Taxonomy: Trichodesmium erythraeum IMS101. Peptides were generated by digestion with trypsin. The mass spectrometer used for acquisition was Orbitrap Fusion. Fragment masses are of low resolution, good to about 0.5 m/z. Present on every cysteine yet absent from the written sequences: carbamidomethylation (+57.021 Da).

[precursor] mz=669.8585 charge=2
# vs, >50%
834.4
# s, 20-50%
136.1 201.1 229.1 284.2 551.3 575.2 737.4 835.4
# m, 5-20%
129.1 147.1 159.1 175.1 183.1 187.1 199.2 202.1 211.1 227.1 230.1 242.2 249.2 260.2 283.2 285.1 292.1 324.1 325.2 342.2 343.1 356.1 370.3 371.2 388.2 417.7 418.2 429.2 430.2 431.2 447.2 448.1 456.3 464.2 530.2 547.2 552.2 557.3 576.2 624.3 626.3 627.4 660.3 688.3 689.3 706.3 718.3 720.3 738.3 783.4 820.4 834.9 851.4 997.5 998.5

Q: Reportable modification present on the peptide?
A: No, none to report.

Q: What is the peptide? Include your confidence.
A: EVLYPWYQLK 99%

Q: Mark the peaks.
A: 129.1: y1-H2O, 136.1: Y immonium, 147.1: y1, 159.1: W immonium, 201.1: a2, 211.1: b2-H2O, 229.1: b2, 242.2: y2-H2O, 260.2: y2, 324.1: b3-H2O, 342.2: b3, 370.3: y3-H2O, 388.2: y3, 417.7: y6(2+), 551.3: y4, 552.2: y4 M+1, 720.3: y5-NH3, 737.4: y5, 738.3: y5 M+1, 834.4: y6, 997.5: y7, 998.5: y7 M+1

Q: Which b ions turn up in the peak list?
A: b2 and b3.